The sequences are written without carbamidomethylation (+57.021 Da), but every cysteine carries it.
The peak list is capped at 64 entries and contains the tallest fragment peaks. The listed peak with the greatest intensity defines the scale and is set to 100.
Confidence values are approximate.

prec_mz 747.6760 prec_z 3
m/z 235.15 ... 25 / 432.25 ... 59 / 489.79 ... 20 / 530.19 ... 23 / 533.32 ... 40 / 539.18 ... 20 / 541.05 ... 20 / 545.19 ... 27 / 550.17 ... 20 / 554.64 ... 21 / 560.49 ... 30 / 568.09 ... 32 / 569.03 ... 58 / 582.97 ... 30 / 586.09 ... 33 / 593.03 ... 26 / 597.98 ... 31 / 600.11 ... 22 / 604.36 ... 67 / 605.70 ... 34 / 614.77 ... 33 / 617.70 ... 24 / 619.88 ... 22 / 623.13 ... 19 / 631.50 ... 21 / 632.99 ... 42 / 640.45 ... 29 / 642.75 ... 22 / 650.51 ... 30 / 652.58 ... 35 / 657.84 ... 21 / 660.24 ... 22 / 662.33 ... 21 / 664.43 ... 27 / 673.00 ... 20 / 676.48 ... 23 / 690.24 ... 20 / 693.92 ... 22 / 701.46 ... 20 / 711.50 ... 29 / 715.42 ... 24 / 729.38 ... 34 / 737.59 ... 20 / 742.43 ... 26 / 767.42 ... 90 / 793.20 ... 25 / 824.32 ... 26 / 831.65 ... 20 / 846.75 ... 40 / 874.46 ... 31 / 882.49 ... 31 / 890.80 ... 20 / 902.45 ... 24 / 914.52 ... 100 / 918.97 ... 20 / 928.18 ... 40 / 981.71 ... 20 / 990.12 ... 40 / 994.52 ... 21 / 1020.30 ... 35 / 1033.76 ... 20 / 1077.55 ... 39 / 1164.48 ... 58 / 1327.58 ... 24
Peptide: MMFNKGDGPWYFYATPSTK
Confidence in the match: 99%
Mods: none
Calculated mass: 2240.0071 Da
Error: -0.4 ppm
Backbone bonds with an ion: 9 of 18
Protein: NADH dehydrogenase [ubiquinone] 1 beta subcomplex subunit 5, mitochondrial (NDUFB5, A0A6J0U265)
Organism: Pogona vitticeps
Residues whose order the peaks leave open: F3-D7, G8-P9, P16-K19
Fragment ions: 432.25 is y4; 533.32 is y5; 604.36 is y6; 767.42 is y7; 914.52 is y8; 1077.55 is y9; 539.18 is y9(2+); 990.12 is y17(2+); 824.32 is b7; 489.79 is b9(2+); 1164.48 is b10; 582.97 is b10(2+); 1327.58 is b11; 664.43 is b11(2+); 235.15 is a2

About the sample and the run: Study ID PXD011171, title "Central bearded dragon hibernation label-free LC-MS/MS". Derived from Pogona vitticeps. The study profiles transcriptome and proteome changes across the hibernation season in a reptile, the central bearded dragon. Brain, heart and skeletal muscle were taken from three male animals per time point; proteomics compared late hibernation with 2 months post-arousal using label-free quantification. Digested with trypsin. What were the spectra measured on? Orbitrap Fusion Lumos. Fragment masses are of low resolution, good to about 0.5 m/z.